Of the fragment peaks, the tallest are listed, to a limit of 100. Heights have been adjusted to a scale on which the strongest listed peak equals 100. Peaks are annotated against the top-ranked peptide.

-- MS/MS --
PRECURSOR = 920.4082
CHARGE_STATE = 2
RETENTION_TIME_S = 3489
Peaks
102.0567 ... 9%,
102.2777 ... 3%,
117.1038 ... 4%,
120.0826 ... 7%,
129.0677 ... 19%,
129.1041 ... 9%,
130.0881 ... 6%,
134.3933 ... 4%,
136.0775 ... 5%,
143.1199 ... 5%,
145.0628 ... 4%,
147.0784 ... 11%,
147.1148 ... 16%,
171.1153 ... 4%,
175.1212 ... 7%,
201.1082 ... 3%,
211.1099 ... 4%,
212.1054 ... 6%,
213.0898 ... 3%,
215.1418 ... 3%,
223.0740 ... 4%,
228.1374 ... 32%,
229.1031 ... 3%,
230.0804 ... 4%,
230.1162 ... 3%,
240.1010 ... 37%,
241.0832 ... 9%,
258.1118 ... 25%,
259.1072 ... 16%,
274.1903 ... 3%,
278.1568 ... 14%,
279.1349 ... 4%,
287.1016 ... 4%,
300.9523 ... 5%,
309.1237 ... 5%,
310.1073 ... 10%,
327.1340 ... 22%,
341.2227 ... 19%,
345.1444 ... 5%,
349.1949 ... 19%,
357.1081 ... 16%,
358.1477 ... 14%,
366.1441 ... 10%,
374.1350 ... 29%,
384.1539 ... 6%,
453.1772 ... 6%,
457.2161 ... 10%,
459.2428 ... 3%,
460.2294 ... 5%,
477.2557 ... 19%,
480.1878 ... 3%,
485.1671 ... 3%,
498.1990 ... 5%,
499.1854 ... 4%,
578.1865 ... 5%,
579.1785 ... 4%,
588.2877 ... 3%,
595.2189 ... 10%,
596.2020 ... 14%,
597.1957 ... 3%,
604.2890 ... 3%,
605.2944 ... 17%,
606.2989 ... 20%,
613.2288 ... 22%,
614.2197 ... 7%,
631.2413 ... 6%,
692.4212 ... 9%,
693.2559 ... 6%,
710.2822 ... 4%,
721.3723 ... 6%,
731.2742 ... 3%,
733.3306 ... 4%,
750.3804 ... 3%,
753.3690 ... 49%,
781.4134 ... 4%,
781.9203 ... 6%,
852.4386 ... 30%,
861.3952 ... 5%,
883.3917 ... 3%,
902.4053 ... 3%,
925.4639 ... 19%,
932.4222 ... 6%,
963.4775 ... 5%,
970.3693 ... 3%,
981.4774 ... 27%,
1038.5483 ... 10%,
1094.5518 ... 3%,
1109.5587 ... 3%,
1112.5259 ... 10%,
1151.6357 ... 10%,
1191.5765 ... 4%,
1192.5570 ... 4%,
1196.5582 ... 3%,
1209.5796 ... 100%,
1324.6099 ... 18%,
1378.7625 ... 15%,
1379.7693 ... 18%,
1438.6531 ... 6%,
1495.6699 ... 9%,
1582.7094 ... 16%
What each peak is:
102.0567	a1
120.0826	F immonium
129.1041	y1-H2O
130.0881	y1-NH3
145.0628	SG internal
147.1148	y1
201.1082	PM-CO internal
213.0898	DP internal
229.1031	PM internal
230.0804	ND internal
230.1162	a2
240.1010	b2-H2O
241.0832	b2-NH3
258.1118	b2
259.1072	SGN internal
278.1568	y2
287.1016	GND internal
327.1340	b3-H2O
345.1444	b3
349.1949	y3
358.1477	PME internal
374.1350	SGND internal
384.1539	b4-H2O
457.2161	PMEV internal
459.2428	y4-H2O
460.2294	y4-NH3
477.2557	y4
498.1990	b5-H2O
499.1854	b5-NH3
588.2877	y5-H2O
604.2890	PMEVF internal
605.2944	y10++
606.2989	y5
613.2288	b6-H2O
631.2413	b6
710.2822	b7-H2O
733.3306	PMEVFE internal
753.3690	y6
852.4386	y7
963.4775	y8-H2O
970.3693	b9-H2O
981.4774	y8
1112.5259	y9
1191.5765	y10-H2O
1192.5570	y10-NH3
1209.5796	y10
1324.6099	y11
1438.6531	y12
1495.6699	y13
1582.7094	y14
Candidate peptides:
1) EQSGNDPMEVFEQAMK, very strong
Mass error: +11.1 ppm | Explained intensity: 64% | Backbone bonds with an ion: 14 of 15 | Protein match: Small ribosomal subunit protein uS7 (rpsG, A0AAW9K409) | Order not shown by the fragments: E1-Q2

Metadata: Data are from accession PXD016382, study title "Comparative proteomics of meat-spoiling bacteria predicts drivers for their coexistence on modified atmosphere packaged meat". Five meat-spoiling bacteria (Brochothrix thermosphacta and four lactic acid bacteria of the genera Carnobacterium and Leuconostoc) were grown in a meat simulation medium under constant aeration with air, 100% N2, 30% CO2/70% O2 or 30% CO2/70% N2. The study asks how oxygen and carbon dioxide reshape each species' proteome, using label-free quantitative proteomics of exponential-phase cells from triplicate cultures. Sample details: material: bacterial cells; medium: meat simulation medium; time: exponential growth phase. Peptides were generated by digestion with trypsin. The fragmentation method was HCD, and the measurements were made on Q Exactive HF-X.